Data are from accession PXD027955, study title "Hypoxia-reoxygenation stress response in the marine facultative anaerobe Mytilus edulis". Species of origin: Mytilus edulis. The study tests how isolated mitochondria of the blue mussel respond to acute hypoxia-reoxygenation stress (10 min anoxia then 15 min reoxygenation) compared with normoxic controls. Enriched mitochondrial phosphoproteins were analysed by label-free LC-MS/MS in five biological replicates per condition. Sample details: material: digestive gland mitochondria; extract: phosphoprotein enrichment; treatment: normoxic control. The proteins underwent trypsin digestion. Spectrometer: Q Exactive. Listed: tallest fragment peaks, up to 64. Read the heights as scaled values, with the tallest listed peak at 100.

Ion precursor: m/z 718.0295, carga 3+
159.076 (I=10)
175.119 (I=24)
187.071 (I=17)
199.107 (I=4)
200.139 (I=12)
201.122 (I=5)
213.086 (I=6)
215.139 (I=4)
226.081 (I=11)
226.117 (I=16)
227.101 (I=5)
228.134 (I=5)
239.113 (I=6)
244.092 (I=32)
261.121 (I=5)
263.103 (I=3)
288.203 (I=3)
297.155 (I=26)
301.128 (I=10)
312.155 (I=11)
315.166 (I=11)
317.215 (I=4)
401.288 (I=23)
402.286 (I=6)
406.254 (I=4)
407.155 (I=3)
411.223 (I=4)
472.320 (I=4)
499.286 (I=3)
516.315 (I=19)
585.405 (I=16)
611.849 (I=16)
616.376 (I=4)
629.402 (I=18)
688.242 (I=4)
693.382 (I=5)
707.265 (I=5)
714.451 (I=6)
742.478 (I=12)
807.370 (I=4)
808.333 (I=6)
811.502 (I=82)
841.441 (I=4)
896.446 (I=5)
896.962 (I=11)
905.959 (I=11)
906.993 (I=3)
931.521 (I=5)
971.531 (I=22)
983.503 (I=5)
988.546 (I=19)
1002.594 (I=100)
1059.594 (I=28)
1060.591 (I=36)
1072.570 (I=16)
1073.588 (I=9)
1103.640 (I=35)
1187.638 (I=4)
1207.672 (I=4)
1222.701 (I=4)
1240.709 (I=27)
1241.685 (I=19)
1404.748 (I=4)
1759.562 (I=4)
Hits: {"ADGVENYYHTPYLIDLIR": "99%"}
Molecular formula: C99H146N24O30 | Error: +1.4 ppm | Matched intensity: 48% | Backbone bonds with an ion: 11 of 17 | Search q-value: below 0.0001 | Neutral mass: 2151.067 Da | Order not fixed by the main ion series: A1-D2, V4-Y8, P11-Y12
Annotation:
159.076 a2
175.119 y1
187.071 b2
199.107 internal TP
226.081 b3-18
239.113 internal HT
244.092 b3
261.121 internal PY
288.203 y2
301.128 internal YH
401.288 y3
407.155 internal ENY
499.286 y4-17
516.315 y4
611.849 y10-18^2
629.402 y5
693.382 y11-18^2
742.478 y6
896.446 y14-18^2
896.962 y14-17^2
983.503 y16^2
1002.594 y8
1103.640 y9
1222.701 y10-18
1240.709 y10
Probable second peptide in the scan: ENC(cam)SNTFDITC(cam)PELALIR (3+, m/z 718.34): y4 472.320, y5 585.405, y6 714.451, y7 811.502, y8 971.531